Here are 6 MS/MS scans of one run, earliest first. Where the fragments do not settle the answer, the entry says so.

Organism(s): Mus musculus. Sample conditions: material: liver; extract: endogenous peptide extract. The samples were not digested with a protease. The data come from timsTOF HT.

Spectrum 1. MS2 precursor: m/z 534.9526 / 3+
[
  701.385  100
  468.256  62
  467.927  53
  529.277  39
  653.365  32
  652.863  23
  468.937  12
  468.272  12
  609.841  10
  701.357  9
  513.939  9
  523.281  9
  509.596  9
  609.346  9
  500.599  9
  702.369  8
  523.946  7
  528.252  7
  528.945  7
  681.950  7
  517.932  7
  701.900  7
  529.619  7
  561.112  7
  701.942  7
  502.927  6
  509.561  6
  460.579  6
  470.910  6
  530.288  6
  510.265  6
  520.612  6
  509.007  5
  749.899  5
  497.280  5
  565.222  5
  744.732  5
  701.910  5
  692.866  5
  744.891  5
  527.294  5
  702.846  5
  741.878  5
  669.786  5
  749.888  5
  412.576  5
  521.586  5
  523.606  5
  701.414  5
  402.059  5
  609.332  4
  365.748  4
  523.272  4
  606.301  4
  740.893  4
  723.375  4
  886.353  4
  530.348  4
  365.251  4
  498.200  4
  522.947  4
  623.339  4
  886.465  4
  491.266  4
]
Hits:
#1 NSPSFPEDAKKRAR (prob. 0.90)
PTMs: none
Molecular formula: C68H111N23O22
Monoisotopic mass: 1601.8274 Da
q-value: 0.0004
Species: Mus musculus
What each peak is: y6^2 (365.251) | y12^3 (467.927) | y9-NH3^2 (527.294) | b10-H2O^2 (528.252) | p-H2O^3 (528.945) | p-NH3^3 (529.277) | y4 (530.348) | y10^2 (609.346) | y11^2 (652.863) | y11^2 13C (653.365) | y12-NH3^2 (692.866) | y12^2 (701.385) | y13^2 (744.891)

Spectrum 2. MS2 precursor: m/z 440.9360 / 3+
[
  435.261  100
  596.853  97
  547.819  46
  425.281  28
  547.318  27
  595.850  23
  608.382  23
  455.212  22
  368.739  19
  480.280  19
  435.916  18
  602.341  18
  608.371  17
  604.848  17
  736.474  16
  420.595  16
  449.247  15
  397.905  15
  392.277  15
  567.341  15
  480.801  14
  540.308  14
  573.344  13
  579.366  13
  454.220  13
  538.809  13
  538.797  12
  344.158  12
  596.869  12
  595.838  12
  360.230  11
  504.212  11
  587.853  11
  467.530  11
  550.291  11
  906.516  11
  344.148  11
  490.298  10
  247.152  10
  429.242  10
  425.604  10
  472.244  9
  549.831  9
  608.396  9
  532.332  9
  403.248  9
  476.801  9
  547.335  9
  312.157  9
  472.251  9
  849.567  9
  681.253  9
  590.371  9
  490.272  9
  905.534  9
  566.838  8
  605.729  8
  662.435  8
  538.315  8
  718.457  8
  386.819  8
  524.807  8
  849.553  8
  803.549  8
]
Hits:
#1 KVDELKKKYGI (prob. 0.99)
PTMs: none
Molecular formula: C61H105N15O17
Monoisotopic mass: 1319.7813 Da
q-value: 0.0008
Species: Mus musculus
What each peak is: y6-NH3^2 (360.230) | y6^2 (368.739) | y7^2 (425.281) | p-NH3^3 (435.261) | b4-NH3 (455.212) | b4 (472.244) | b8-NH3^2 (476.801) | y4 (480.280) | y8-H2O^2 (480.801) | y9-H2O^2 (538.315) | y9-NH3^2 (538.797) | y9^2 (547.318) | b9^2 (566.838) | y10-H2O^2 (587.853) | y10^2 (596.853) | y5 (608.371) | y6 (736.474) | y7 (849.553)

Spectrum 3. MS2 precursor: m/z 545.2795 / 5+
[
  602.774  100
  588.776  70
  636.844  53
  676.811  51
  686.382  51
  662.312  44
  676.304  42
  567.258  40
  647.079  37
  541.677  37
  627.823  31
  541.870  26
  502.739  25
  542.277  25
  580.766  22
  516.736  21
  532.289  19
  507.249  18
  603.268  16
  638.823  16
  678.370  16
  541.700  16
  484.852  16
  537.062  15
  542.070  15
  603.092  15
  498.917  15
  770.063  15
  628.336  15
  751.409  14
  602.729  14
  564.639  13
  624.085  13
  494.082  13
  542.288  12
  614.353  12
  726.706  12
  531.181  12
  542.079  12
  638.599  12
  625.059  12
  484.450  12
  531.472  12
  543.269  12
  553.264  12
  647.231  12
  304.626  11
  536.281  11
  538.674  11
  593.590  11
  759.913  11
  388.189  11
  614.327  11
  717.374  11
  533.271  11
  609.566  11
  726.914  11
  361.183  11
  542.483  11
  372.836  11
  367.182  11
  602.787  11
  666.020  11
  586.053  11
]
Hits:
#1 ATDDRREGMTAFVEKRKANFKDH (prob. 0.60)
What each peak is: b9^2 (516.736) | p-H2O^5 (541.677) | p-NH3^5 (541.870) | p-NH3^5 13C (542.070) | internal-DDRR (543.269) | b10^2 (567.258) | b11^2 (602.774) | y10-NH3^2 (628.336) | y10^2 (636.844) | b12^2 (676.304) | b12^2 13C (676.811) | y11^2 (686.382) | y12-NH3^2 (751.409) | y12^2 (759.913)

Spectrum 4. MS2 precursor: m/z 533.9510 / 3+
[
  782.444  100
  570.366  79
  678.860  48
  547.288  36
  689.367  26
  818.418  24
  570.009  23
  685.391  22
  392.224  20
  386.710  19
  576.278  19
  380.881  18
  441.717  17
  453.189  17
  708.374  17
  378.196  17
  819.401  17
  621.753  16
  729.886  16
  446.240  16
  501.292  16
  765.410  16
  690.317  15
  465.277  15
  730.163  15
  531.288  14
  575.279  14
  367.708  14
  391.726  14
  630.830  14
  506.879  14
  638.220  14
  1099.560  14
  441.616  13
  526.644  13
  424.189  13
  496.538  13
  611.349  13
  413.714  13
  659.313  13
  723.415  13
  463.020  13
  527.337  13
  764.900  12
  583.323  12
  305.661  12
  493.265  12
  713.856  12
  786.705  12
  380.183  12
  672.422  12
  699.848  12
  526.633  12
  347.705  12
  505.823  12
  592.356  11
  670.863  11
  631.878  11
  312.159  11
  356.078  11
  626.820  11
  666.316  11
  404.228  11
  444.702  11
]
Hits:
#1 AATPKGYEPDPNIVK (prob. 0.90)
PTMs: none
Molecular formula: C72H114N18O23
Monoisotopic mass: 1598.8304 Da
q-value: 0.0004
Species: Mus musculus
What each peak is: y7^2 (391.726) | internal-PKGY (446.240) | y5 (570.366) | y12^2 (678.860) | y6 (685.391) | b7 (689.367) | y14^2 (764.900) | y7-NH3 (765.410) | y7 (782.444) | b8 (818.418)

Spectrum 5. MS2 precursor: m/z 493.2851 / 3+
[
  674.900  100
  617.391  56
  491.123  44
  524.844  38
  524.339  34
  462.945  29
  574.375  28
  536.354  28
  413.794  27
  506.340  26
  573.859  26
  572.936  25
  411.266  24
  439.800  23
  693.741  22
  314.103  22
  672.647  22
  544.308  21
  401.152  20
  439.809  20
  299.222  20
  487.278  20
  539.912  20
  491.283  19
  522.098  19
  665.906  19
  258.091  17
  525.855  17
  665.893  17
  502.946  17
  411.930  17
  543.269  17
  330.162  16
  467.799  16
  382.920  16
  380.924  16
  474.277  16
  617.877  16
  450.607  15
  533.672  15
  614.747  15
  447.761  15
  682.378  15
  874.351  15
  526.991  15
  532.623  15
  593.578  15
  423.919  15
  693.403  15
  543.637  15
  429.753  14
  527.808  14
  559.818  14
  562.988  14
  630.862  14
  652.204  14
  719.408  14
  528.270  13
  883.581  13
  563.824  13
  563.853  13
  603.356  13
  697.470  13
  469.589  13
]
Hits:
#1 (ac)-SDSVILRSVKKFG (prob. 0.90)
PTMs: acetylation on the N-terminus
Molecular formula: C66H112N18O20
Monoisotopic mass: 1476.8300 Da
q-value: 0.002
Species: Mus musculus
What each peak is: b3-H2O (314.103) | y10^3 (382.920) | y11^3 (411.930) | y8^2 (467.799) | p-H2O^3 (487.278) | y9^2 (524.339) | y9^2 13C (524.844) | y11^2 (617.391) | y12-H2O^2 (665.893) | y12^2 (674.900) | b12-NH3^2 (693.403)

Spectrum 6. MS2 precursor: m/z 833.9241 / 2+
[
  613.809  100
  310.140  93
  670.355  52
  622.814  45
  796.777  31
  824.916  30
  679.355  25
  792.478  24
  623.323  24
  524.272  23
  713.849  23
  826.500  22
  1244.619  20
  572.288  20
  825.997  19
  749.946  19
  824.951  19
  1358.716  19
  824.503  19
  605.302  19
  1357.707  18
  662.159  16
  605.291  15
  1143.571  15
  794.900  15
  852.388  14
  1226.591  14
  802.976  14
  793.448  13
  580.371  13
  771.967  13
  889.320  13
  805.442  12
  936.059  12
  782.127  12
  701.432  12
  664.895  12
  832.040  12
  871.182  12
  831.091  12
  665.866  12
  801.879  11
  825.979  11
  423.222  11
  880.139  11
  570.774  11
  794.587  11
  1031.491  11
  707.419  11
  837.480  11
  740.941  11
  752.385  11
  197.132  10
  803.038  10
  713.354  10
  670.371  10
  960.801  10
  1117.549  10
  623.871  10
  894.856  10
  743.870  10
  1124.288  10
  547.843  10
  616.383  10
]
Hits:
#1 QLPKFEDGDLTLYQ (prob. 0.90)
PTMs: none
Molecular formula: C76H115N17O25
Monoisotopic mass: 1665.8250 Da
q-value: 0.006
What each peak is: y2 (310.140) | y3 (423.222) | y4 (524.272) | b10^2 (572.288) | b11-H2O^2 (613.809) | b11^2 (622.814) | b12-H2O^2 (670.355) | b12^2 (679.355) | y12^2 (713.354) | y6 (752.385) | p-H2O^2 (824.916) | b10 (1143.571) | b11-H2O (1226.591) | b11 (1244.619) | b12 (1357.707) | b12 13C (1358.716)